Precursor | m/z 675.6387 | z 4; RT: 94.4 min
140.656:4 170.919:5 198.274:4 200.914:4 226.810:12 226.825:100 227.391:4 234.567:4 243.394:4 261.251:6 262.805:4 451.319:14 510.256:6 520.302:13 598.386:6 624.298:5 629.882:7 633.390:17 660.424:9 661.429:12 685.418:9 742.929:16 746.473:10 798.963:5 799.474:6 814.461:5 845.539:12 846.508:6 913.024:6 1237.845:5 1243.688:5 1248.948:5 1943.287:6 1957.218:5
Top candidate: (tmtpro)-NTLIVPDTLTLSEALESFK(tmtpro), fairly high, 90%
Formula: C110[13C]14H205N23[15N]4O38
Precursor mass error: -1.2 ppm
Matched intensity: 25%
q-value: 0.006
Neutral mass: 2698.526 Da
Order taken from the database: N1-T2, P6-L15
Labelled peaks:
  451.32 y1
  520.30 b2
  598.39 y2
  633.39 b3
  685.42 y3
  746.47 b4
  814.46 y4
  845.54 b5

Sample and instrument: Cleavage enzyme: trypsin. Instrument used: Orbitrap Fusion Lumos.